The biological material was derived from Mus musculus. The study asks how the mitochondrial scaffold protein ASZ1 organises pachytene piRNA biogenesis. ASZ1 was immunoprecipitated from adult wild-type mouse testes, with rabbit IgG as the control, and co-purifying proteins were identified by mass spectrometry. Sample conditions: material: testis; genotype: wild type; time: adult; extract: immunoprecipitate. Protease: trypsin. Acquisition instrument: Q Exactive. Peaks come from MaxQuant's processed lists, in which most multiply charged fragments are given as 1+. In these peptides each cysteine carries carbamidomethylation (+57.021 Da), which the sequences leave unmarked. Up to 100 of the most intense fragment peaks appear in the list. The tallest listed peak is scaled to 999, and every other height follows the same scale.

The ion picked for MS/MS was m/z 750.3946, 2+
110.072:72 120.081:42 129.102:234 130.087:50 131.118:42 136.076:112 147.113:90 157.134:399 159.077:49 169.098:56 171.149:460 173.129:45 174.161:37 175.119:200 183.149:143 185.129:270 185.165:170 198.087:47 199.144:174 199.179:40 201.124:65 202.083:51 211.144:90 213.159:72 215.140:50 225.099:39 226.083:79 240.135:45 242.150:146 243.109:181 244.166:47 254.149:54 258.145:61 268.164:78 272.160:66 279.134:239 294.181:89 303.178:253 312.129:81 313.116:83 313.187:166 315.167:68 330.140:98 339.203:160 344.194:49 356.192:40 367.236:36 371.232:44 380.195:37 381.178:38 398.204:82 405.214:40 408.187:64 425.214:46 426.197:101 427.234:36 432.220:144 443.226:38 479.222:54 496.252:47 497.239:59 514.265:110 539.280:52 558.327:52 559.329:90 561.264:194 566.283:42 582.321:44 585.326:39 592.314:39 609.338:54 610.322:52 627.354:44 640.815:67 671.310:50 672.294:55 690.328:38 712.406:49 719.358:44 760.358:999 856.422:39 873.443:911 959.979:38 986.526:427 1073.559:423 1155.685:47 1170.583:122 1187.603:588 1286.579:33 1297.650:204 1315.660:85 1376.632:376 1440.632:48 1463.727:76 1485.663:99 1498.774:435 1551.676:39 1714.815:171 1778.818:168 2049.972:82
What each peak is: 175.119 y1, 303.178 y2, 432.220 y3, 561.264 y4, 760.358 y6, 873.443 y7, 986.526 y8, 1073.559 y9, 1187.603 y10, 1315.660 y11, 185.129 b2, 313.187 b3, 427.234 b4, 514.265 b5, 671.310 y5-H2O, 672.294 y5-NH3, 856.422 y7-NH3, 1170.583 y10-NH3, 1297.650 y11-H2O, 496.252 b5-H2O, 497.239 b5-NH3, 609.338 b6-H2O, 610.322 b6-NH3, 157.134 a2, 173.129 int. SL-CO, 201.124 int. SL, 202.083 int. NS, 242.150 int. LQ, 243.109 int. QN, 312.129 int. QNS-H2O, 315.167 int. NSL, 330.140 int. QNS, 356.192 int. LQN, 443.226 int. LQNS
Leading candidate: ALQNSLLAQEEQR (prob. 99%)
PTMs: none
Theoretical neutral mass: 1498.7740 Da
Precursor mass error: +0.5 ppm
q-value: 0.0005
Source protein: E3 ubiquitin-protein ligase TRIM21 (Trim21, Q62191)
Residues: 187-199
Observed mass: 1498.775 Da
Specificity: one end was not made by the enzyme